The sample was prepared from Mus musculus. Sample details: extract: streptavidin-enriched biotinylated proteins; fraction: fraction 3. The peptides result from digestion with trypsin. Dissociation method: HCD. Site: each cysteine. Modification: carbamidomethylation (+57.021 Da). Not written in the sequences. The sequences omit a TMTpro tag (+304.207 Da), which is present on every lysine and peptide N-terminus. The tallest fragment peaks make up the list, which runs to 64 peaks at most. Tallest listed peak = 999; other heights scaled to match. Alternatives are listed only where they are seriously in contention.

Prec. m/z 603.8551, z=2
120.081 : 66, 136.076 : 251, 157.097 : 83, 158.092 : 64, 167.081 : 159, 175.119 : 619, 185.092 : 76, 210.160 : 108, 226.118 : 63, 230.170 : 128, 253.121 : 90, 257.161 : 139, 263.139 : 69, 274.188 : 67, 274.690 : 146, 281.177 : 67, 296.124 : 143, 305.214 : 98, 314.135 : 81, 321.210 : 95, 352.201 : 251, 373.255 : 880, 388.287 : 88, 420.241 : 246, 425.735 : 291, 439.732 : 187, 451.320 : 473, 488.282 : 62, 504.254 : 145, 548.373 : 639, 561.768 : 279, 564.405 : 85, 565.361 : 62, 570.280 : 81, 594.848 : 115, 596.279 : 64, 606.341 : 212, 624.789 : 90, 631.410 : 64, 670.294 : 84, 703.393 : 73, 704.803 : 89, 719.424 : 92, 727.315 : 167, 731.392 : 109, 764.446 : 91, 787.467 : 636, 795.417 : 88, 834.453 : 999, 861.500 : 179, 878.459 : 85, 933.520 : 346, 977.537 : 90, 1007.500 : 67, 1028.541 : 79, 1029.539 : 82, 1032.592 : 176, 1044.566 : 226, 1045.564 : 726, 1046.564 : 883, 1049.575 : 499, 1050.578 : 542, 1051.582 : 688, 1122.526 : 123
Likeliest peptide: DSVLDVVR 99%
Calculated mass: 1205.6940 Da; Matched intensity: 34%; Order not shown by the fragments: S2-V3
Labelled peaks: 175.119 is y1; 274.188 is y2; 373.255 is y3; 488.282 is y4; 787.467 is y7; 420.241 is b1; 606.341 is b3; 719.424 is b4; 834.453 is b5; 933.520 is b6; 1032.592 is b7; 158.092 is y1-NH3; 257.161 is y2-NH3; 594.848 is prec-H2O++; 305.214 is tag ion